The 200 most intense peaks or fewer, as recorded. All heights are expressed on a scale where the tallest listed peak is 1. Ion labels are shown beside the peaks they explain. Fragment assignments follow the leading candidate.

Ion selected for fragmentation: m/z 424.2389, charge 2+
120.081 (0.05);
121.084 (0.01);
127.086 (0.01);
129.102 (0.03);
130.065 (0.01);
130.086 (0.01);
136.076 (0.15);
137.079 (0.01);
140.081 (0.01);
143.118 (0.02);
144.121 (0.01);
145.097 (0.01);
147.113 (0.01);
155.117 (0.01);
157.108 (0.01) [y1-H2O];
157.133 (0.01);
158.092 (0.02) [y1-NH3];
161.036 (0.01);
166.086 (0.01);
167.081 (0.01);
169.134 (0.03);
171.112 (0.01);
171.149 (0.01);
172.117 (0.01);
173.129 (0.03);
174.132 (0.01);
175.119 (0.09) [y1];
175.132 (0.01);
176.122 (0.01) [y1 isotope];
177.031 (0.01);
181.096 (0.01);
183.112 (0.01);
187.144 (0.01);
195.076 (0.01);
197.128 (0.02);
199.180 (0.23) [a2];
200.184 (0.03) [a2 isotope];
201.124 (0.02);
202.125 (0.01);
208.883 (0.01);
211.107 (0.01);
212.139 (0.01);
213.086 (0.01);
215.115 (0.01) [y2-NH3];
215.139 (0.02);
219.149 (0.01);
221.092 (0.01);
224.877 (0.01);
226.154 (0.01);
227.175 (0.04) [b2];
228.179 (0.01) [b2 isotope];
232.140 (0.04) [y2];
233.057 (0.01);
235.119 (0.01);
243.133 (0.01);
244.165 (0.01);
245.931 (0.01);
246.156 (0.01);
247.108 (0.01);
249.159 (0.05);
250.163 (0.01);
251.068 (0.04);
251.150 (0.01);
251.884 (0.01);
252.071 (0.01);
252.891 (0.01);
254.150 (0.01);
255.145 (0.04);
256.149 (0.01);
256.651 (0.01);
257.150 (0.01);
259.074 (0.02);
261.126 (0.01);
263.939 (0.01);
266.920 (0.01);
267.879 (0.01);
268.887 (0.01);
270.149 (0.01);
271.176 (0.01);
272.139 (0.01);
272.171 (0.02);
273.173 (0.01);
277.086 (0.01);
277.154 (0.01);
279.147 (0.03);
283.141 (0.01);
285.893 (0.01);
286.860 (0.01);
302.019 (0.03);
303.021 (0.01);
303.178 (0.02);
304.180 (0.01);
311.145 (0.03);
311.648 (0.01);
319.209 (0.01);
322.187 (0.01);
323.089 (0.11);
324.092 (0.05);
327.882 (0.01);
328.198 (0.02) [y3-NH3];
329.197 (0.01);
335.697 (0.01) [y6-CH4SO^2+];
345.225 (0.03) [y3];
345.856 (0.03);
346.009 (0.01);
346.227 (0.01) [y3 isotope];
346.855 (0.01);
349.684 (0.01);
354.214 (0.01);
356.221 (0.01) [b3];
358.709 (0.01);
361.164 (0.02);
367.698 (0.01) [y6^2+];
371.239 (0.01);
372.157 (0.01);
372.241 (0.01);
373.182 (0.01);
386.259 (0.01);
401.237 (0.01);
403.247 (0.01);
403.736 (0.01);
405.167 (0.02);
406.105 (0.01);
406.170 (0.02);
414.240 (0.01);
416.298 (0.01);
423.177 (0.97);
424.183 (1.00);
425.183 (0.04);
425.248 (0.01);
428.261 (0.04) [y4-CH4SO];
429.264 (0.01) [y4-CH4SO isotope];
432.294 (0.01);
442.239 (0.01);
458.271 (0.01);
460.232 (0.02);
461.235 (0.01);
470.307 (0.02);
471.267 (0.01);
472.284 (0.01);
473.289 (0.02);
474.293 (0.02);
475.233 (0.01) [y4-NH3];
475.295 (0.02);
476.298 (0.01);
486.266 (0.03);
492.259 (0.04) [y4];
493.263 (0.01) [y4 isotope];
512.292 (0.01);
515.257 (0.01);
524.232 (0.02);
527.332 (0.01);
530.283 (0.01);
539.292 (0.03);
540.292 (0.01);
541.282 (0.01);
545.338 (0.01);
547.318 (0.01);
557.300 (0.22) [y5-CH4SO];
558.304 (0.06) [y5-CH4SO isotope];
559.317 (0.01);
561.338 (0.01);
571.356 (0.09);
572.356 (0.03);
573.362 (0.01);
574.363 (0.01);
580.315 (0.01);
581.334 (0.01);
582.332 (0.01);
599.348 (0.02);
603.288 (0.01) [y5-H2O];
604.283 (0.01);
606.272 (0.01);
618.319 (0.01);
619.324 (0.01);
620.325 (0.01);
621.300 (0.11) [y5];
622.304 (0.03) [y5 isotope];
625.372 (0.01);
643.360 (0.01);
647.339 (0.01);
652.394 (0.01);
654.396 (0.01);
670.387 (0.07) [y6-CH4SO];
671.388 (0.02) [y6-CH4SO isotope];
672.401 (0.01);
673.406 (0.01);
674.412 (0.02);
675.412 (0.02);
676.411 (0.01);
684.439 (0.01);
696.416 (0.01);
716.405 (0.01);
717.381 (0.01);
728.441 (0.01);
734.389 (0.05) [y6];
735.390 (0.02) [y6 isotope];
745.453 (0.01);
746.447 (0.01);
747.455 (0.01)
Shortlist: {"LLEM[+15.9949]LGR": "confident, 99%"}
Modified residues: oxidation on M4
Molecular formula: C36H66N10O11S
Precursor error: -0.1 ppm
Cleavages seen: 6 of 6
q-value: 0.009
Protein match: Uncharacterized protein (PTSG_04301, F2U764)
Measured neutral mass: 846.463 Da
Residues the ladder does not order: none

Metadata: Protease: trypsin.